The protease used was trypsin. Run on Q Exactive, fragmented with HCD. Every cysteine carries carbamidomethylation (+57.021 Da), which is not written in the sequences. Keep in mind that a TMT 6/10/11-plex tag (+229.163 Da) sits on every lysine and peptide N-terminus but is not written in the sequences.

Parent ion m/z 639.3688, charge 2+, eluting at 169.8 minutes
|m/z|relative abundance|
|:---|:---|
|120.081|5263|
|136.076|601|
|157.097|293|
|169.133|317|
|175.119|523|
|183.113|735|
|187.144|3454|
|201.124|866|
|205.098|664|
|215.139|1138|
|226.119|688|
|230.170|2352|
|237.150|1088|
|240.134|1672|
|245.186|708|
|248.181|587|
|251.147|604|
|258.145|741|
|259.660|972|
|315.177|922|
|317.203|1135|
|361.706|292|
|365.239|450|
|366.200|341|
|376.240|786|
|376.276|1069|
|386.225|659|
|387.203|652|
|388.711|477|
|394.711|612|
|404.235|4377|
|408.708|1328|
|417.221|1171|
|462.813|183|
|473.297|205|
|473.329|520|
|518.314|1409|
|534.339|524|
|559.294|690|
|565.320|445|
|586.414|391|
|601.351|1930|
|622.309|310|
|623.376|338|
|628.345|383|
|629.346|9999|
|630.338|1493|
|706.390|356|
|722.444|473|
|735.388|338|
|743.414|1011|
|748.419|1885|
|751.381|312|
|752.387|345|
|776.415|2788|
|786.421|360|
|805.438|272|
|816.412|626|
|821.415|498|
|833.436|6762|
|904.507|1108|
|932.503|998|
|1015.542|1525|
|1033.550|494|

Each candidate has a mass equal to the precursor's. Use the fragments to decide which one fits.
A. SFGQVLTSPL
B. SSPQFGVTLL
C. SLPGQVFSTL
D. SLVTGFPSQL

B. Matched b and y ion counts: 2 for A, 8 for B, 1 for C and 1 for D.

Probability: 0.99
Assigned peaks: 245.186 (y2) | 317.203 (b1) | 404.235 (b2) | 629.346 (b4) | 776.415 (b5) | 833.436 (b6) | 932.503 (b7) | 1033.550 (b8) | 386.225 (b2-H2O) | 816.412 (b6-NH3) | 1015.542 (b8-H2O) | 376.240 (a2) | 473.297 (a3) | 601.351 (a4) | 748.419 (a5) | 805.438 (a6) | 904.507 (a7) | 157.097 (internal-GV) | 183.113 (internal-VT-H2O) | 187.144 (internal-TL-CO) | 201.124 (internal-VT) | 205.098 (internal-FG) | 215.139 (internal-TL) | 226.119 (internal-PQ) | 240.134 (internal-GVT-H2O) | 258.145 (internal-GVT) | 120.081 (imm. F) | 230.170 (cleaved tag)